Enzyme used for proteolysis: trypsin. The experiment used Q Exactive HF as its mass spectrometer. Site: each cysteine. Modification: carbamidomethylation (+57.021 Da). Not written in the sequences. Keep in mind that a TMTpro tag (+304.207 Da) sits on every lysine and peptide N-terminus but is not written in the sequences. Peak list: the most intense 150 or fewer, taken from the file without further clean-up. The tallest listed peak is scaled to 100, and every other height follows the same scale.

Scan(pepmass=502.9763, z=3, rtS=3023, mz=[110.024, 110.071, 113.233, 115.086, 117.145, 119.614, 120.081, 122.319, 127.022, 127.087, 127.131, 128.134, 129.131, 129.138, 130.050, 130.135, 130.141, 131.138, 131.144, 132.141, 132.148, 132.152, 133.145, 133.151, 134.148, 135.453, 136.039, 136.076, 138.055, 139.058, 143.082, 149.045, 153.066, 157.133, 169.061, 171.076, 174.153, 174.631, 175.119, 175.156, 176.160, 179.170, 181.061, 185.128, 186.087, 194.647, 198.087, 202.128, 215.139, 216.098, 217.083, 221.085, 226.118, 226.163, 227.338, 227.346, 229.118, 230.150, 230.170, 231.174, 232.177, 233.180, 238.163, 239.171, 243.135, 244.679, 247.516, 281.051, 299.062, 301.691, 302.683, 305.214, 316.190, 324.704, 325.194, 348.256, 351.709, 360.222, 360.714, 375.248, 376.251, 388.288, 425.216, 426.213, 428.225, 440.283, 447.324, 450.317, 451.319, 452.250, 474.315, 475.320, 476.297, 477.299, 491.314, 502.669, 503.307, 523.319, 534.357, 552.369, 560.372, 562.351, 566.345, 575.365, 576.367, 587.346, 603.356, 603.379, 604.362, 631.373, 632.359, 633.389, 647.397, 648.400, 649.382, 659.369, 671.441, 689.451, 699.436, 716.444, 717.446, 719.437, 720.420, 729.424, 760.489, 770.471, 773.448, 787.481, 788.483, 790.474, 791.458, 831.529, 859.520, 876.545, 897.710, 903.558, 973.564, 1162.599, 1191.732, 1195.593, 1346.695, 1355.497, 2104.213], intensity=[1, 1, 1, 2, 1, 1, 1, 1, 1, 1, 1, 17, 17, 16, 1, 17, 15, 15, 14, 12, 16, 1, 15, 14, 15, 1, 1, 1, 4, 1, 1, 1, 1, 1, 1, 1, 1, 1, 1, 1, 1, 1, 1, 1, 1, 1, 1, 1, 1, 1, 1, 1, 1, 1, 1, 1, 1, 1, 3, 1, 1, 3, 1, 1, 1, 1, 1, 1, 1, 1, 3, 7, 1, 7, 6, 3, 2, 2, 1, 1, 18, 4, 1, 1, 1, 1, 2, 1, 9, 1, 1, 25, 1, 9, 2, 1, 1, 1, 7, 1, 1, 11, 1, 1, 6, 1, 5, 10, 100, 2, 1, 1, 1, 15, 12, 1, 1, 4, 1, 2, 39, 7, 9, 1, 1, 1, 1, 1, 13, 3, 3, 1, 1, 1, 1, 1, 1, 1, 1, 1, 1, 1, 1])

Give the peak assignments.
115.086 [internal AA-CO], 127.131 [tag reporter], 128.134 [tag reporter], 129.131 [tag reporter], 129.138 [tag reporter], 130.135 [tag reporter], 130.141 [tag reporter], 131.138 [tag reporter], 131.144 [tag reporter], 132.141 [tag reporter], 132.148 [tag reporter], 132.152 [tag reporter], 133.145 [tag reporter], 133.151 [tag reporter], 134.148 [tag reporter], 143.082 [internal AA], 157.133 [internal LA-CO], 185.128 [internal LA], 186.087 [internal AN], 198.087 [internal NT(-18.01)], 215.139 [internal EL-CO], 226.163 [y1²⁺], 229.118 [internal VE], 243.135 [internal EL], 305.214 [whole tag], 316.190 [y3-NH3²⁺], 324.704 [y3²⁺], 348.256 [a1], 351.709 [y4-NH3²⁺], 360.222 [y4²⁺], 376.251 [b1], 447.324 [a2], 451.319 [y1], 475.320 [b2], 534.357 [y2], 576.367 [a3], 604.362 [b3], 631.373 [y3-NH3], 648.400 [y3], 689.451 [a4], 699.436 [b4-H2O], 717.446 [b4], 719.437 [y4], 760.489 [a5], 770.471 [b5-H2O], 773.448 [y5-NH3], 788.483 [b5], 790.474 [y5], 831.529 [a6], 859.520 [b6], 903.558 [y6], 973.564 [b7]

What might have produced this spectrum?
AVELAANT(-18.01)K
Est. probability: 90%

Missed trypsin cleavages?
The peptide contains none.

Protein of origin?
Transketolase (Tkt, P50137), residues 457 to 465.

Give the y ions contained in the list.
y1, y2, y3, y4, y5 and y6.